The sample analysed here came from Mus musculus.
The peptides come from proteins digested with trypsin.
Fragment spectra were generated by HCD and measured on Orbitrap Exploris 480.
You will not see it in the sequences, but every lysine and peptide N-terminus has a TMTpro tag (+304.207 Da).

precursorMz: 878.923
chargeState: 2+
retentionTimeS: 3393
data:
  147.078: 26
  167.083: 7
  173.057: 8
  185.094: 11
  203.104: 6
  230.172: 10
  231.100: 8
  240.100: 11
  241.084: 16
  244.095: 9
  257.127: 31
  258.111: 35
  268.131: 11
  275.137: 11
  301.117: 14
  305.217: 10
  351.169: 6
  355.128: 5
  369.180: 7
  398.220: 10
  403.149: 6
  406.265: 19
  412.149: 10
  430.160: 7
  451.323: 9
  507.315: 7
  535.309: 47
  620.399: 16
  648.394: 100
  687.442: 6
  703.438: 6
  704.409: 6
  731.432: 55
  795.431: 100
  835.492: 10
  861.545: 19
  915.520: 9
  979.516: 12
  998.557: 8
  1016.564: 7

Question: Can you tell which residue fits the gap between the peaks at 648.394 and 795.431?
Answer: The separation is 147.037, consistent with methionine (M) with oxidation at residue mass 147.035.

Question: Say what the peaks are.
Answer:
mz,ion
147.078,y1
275.137,y2
406.265,b1
535.309,b2
648.394,b3
795.431,b4
979.516,b6
257.127,y2-18
258.111,y2-17
430.160,y4-17
731.432,b4-64
915.520,b6-64
1016.564,b7-64
507.315,a2
620.399,a3
167.083,int(PS-18)
173.057,int(GD)
185.094,int(PS)
203.104,int(TT)
231.100,int(TE)
244.095,int(DQ)
301.117,int(GDQ)
403.149,int(TEGD)
305.217,tag ion

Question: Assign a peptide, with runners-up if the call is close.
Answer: TELM[Oxidation]PSTTEGDQQ - very high

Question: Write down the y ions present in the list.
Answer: y1 and y2.

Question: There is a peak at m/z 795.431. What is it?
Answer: The ion observed at m/z 795.431 is b4. It represents the first 4 residues (TELM), charge 1+.

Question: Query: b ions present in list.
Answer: b1, b2, b3, b4 and b6.